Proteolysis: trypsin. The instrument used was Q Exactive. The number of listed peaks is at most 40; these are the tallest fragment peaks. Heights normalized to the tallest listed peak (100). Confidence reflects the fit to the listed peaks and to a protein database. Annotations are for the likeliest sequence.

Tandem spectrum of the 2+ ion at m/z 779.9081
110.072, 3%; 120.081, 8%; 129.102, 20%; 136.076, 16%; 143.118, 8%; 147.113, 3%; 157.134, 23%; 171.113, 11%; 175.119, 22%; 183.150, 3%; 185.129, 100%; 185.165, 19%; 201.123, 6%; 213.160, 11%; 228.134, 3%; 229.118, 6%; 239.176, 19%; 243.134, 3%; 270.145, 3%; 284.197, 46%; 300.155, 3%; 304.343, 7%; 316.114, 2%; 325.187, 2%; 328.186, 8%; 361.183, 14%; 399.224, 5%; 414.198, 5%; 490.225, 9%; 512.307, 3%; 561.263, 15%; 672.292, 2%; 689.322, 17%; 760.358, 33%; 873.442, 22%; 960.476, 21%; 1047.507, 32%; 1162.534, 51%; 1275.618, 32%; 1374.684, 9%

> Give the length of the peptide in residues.
Number of residues: 15.

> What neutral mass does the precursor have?
1557.802 Da [(m/z − 1.00728) × 2].

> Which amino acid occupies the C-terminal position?
That is arginine (R).

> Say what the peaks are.
175.119 (y1), 361.183 (y3), 490.225 (y4), 561.263 (y5), 689.322 (y6), 760.358 (y7), 873.442 (y8), 960.476 (y9), 1047.507 (y10), 1162.534 (y11), 1275.618 (y12), 1374.684 (y13), 185.129 (b2), 284.197 (b3), 512.307 (b5), 672.292 (y6-NH3), 157.134 (a2), 143.118 (internal AV-CO), 171.113 (internal AV), 185.165 (internal VL-CO), 201.123 (internal SL), 213.160 (internal VL), 229.118 (internal LD), 316.114 (internal EGE), 328.186 (internal VLD), 399.224 (internal AVLD)

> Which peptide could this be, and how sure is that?
IAVLDSSLAQAEGER
Estimated probability: 0.99

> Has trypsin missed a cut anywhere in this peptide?
Zero missed sites.

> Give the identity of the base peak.
You are looking at b2 at m/z 185.129, which corresponds to the first 2 residues (IA), charge 1+.